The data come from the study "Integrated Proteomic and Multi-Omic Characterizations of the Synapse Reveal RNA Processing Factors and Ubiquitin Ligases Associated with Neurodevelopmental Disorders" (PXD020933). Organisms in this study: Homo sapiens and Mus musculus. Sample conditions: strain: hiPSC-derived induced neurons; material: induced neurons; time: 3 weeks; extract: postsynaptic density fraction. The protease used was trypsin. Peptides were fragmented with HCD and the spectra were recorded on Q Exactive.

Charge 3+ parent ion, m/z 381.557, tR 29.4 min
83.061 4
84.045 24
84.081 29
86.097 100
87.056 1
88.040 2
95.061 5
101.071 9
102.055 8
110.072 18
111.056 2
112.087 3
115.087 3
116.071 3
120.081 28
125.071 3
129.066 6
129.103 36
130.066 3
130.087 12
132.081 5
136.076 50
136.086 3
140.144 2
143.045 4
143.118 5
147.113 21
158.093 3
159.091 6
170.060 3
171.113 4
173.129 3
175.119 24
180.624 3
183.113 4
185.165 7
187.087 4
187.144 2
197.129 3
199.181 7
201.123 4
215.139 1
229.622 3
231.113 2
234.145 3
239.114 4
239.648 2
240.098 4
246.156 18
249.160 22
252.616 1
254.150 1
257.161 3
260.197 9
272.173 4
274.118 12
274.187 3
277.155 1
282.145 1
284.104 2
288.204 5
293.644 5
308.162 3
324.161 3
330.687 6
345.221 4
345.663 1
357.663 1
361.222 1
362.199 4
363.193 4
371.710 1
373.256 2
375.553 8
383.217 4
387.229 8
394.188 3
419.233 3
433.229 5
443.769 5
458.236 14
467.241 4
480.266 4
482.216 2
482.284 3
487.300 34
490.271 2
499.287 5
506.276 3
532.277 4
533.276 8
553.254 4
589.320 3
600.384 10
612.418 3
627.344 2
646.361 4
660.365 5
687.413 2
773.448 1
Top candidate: QQLLDRELK (0.98)
Modifications: none | Formula: C49H87N15O16 | Explained intensity: 40% | Bonds covered: 5 of 8 | Precursor neutral mass: 1141.649 Da
Explained peaks: y1 = 147.113, y2 = 260.197, y5 = 660.365, y5 2+ = 330.687, y6 = 773.448, y6 2+ = 387.229, y7 2+ = 443.769, y1-H2O = 129.103, y1-NH3 = 130.087, y8-NH3 2+ = 499.287, b2-H2O = 239.114, b2-NH3 = 240.098, b7-H2O 2+ = 433.229, b8-NH3 2+ = 490.271, a1 = 101.071, precursor-H2O 3+ = 375.553, immonium E-H2O = 84.045, immonium K-NH3 = 84.081, immonium L/I = 86.097, immonium D = 88.040, immonium E = 102.055, immonium R-NH3 = 112.087